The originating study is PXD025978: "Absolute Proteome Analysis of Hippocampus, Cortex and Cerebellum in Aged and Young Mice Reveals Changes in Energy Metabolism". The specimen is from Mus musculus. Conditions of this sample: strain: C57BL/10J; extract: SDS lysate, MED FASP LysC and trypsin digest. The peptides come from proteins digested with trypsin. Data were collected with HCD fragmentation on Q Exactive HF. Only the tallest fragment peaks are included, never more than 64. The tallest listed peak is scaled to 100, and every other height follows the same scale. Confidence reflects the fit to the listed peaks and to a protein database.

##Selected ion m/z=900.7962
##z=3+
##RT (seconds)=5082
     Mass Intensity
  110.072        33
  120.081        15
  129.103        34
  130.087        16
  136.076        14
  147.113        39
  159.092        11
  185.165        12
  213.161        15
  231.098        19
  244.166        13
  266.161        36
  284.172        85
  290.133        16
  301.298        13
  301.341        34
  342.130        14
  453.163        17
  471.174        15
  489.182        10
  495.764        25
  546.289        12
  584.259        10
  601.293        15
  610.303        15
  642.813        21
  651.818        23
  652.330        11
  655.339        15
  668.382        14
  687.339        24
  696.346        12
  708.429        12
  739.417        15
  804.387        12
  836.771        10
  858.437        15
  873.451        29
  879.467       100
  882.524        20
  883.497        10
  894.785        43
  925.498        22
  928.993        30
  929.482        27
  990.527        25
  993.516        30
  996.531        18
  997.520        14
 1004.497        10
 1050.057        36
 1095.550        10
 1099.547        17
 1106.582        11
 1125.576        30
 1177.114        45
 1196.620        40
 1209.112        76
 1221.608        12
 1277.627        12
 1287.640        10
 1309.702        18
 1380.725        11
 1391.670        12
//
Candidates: {"VQRAVCM(+15.99)LSNTTAIAEAWARLDHK": "secure, 99%"}
Calculated mass: 2699.3636 Da
Precursor mass error: +1.2 ppm
Intensity explained: 54%
Precursor neutral mass: 2699.367 Da
Interpreted peaks:
110.072,imm H
129.103,y1-H2O
130.087,y1-NH3
147.113,y1
159.092,imm W
266.161,y2-H2O
284.172,y2
601.293,b11-H2O²⁺
610.303,b11²⁺
651.818,b12-H2O²⁺
668.382,y5
687.339,b13-H2O²⁺
696.346,b13²⁺
739.417,y6
804.387,b7
879.467,prec-CH4SO³⁺
894.785,prec-H2O³⁺
925.498,y7
996.531,y8
1004.497,b9
1125.576,y9
1196.620,y10
1209.112,b22²⁺
1277.627,b23²⁺
1309.702,y11
1380.725,y12
1391.670,b13